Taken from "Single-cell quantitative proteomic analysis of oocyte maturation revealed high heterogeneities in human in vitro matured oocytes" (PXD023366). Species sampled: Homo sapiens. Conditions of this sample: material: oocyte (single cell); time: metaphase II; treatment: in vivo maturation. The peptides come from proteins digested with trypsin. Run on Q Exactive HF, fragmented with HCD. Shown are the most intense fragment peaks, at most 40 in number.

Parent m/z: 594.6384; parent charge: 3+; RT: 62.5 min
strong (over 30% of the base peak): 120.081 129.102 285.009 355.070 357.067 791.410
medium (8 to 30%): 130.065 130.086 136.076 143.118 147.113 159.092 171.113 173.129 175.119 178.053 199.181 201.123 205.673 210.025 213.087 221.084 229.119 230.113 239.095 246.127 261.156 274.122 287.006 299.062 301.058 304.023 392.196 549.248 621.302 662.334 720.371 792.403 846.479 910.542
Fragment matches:
120.081,imm(F)
129.102,y(1)-H2O+
130.086,y(1)-NH3+
147.113,y(1)+
246.127,a(2)+
261.156,y(2)+
274.122,b(2)+
392.196,y(3)+
549.248,b(4)+
621.302,y(5)+
662.334,b(5)+
720.371,y(6)+
791.410,y(7)+
First choice: C[Carbamidomethyl]LFQLETVAVTQMNK (prob. 99%)
PTMs: carbamidomethylation on C1 | Theoretical neutral mass: 1780.8852 Da | Precursor error: +4.6 ppm | From protein: Actin-like protein 8 (ACTL8, Q9H568) | Protein positions: 197-211 | Neutral mass: 1780.893 Da | Residues whose order the peaks leave open: C1-L2, F3-Q4, E6-V8, T11-Q12